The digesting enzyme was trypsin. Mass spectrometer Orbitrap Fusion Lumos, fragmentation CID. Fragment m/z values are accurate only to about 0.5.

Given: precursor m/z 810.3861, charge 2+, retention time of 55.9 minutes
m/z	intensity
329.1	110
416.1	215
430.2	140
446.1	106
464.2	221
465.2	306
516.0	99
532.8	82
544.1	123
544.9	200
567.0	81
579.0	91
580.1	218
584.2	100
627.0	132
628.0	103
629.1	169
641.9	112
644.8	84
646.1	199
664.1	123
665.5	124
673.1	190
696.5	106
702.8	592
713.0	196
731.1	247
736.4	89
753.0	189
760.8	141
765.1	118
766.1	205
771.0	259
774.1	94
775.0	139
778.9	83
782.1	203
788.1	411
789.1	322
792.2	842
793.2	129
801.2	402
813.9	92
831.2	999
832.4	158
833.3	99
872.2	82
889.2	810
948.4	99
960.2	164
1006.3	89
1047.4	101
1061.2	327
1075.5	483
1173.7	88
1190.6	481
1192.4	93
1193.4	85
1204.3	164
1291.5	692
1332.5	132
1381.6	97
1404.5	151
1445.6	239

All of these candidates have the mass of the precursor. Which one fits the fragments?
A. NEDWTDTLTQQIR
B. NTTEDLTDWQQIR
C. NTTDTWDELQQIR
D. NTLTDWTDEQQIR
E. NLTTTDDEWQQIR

D

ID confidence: 99%
Annotated peaks:
mz,ion
416.1,y3
544.1,y4
673.1,y5
788.1,y6
889.2,y7
1075.5,y8
1190.6,y9
1291.5,y10
646.1,y10²⁺
1404.5,y11
702.8,y11²⁺
329.1,b3
430.2,b4
544.9,b5
731.1,b6
1204.3,b10
1332.5,b11
1445.6,b12
872.2,y7-NH3
713.0,b6-H2O
801.2,precursor-H2O²⁺